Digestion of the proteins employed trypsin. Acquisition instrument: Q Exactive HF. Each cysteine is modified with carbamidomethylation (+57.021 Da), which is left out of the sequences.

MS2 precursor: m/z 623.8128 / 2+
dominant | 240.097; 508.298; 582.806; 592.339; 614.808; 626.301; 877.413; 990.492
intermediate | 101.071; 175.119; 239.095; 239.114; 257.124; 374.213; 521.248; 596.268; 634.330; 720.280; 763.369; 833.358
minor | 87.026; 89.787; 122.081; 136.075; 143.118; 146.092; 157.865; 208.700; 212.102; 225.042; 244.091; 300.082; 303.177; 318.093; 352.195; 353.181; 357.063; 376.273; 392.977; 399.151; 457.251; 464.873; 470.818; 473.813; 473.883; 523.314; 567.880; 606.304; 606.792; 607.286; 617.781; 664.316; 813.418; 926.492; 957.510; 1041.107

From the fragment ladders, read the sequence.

The precursor m/z of 623.8128 at charge 2+ translates to a neutral mass of 1245.611 Da.

Take water plus a proton (19.018) as the start and read the y series from the C-terminus:
y1 175.119: +156.101 = R
y2 303.177: +128.058 = Q
y3 374.213: +71.036 = A
y4 521.248: +147.035 = M(+15.99)
y5 634.330: +113.082 = L/I
y6 763.369: +129.039 = E
y7 877.413: +114.044 = N
y8 990.492: +113.079 = L/I
What is left from the last y ion to MH+: 256.13 = a mass that would fit Q + Q

That gives [gap 256.13]LNELM[Oxidation]AQR; these steps do not settle the rest. I and L are not distinguished.

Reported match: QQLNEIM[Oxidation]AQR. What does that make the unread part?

256.13 = QQ (calculated 256.117)
Peptide mass: 1245.614 Da (calculated).

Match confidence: 0.99
Annotation: 101.071 [a1], 175.119 [y1], 239.114 [b2-H2O], 240.097 [b2-NH3], 244.091 [internal NE], 257.124 [b2], 303.177 [y2], 352.195 [b3-H2O], 353.181 [b3-NH3], 374.213 [y3], 457.251 [y4-CH4SO], 521.248 [y4], 596.268 [b5-NH3], 614.808 [p-H2O(2+)], 634.330 [y5], 763.369 [y6], 813.418 [y7-CH4SO], 877.413 [y7], 990.492 [y8]